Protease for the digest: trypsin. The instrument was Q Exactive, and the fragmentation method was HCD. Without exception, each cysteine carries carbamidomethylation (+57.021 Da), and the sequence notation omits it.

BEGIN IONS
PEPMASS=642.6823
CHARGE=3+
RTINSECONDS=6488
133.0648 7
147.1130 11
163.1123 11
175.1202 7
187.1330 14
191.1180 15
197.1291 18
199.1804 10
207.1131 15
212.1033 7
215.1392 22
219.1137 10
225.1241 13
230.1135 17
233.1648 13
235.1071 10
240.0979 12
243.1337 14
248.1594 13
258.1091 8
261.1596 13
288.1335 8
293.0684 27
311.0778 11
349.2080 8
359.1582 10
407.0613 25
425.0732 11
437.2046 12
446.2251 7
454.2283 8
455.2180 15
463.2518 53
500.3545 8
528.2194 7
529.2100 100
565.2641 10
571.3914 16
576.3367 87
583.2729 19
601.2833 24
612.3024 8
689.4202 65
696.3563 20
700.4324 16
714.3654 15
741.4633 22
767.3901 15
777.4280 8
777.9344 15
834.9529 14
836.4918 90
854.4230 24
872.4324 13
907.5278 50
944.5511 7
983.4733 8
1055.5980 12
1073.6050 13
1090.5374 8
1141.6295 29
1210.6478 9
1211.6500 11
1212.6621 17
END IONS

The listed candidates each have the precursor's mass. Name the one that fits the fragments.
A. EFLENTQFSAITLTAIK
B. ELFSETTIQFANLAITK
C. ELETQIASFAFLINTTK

Candidate C.

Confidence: 0.99
Marked peaks:
y1	147.11
y2	248.16
y3	349.21
y4	463.25
y5	576.34
y6	689.42
y7	836.49
y8	907.53
y10	1141.63
y11	1212.66
y14^2	777.93
b2	243.13
b5	601.28
b6	714.37
b8	872.43
b10	1090.54
y4-NH3	446.23
b2-H2O	225.12
b4-H2O	455.22
b5-H2O	583.27
b6-H2O	696.36
b7-H2O	767.39
b8-H2O	854.42
a2	215.14
int(FA-CO)	191.12
int(SF-CO)	207.11
int(TQ-H2O)	212.10
int(FA)	219.11
int(TQ)	230.11
int(FL-CO)	233.16
int(SF)	235.11
int(FL)	261.16
int(ETQ)	359.16